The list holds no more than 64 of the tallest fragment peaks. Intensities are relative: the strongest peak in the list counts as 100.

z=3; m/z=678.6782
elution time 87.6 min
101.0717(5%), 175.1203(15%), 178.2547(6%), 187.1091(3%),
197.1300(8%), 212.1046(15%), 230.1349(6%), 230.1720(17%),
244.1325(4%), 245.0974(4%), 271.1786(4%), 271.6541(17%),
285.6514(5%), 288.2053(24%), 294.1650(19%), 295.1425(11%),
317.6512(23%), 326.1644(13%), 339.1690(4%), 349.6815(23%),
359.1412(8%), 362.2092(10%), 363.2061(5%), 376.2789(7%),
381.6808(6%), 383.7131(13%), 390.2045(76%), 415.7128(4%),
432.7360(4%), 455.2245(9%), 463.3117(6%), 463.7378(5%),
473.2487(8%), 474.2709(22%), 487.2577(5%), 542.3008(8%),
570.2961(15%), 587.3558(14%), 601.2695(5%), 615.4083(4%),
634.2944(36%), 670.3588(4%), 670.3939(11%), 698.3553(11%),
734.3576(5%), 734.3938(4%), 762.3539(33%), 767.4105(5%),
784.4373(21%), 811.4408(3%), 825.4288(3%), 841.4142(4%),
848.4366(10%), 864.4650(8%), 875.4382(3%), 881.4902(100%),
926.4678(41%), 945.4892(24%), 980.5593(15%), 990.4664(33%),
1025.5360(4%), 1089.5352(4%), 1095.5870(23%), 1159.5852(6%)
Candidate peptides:
- [TMT6plex]-C[Carbamidomethyl]PM[Oxidation]QIDVPNM[Oxidation]IGELR (confidence 0.99)
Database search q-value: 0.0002; Taxon: Desulfitobacterium hafniense; Order not shown by the fragments: G12-E13
Annotation:
| m/z | ion |
|---|---|
| 175.12 | y1 |
| 288.21 | y2 |
| 474.27 | y4 |
| 587.36 | y5 |
| 734.39 | y6 |
| 848.44 | y7 |
| 945.49 | y8 |
| 473.25 | y8++ |
| 1159.59 | y10 |
| 390.20 | b1 |
| 487.26 | b2 |
| 634.29 | b3 |
| 762.35 | b4 |
| 875.44 | b5 |
| 990.47 | b6 |
| 1089.54 | b7 |
| 271.18 | y2-NH3 |
| 670.39 | y6-CH4SO |
| 784.44 | y7-CH4SO |
| 415.71 | y7-H2O++ |
| 881.49 | y8-CH4SO |
| 980.56 | y9-CH4SO |
| 1095.59 | y10-CH4SO |
| 570.30 | b3-CH4SO |
| 698.36 | b4-CH4SO |
| 811.44 | b5-CH4SO |
| 926.47 | b6-CH4SO |
| 1025.54 | b7-CH4SO |
| 362.21 | a1 |
| 734.36 | a4 |
| 359.14 | internal PNM[Oxidation] |
| 601.27 | internal PM[Oxidation]QID |
| 101.07 | Imm-Q |
| 230.17 | tag ion |

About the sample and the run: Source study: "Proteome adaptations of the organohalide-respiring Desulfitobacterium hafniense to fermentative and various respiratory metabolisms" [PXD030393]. Organism(s): Desulfitobacterium hafniense DCB-2. The sample: strain: DCB-2; material: cells; extract: OFF-Gel peptide fraction; fraction: 02. Cleavage enzyme: trypsin. For these measurements the instrument was Orbitrap Fusion Lumos and fragmentation was done by HCD.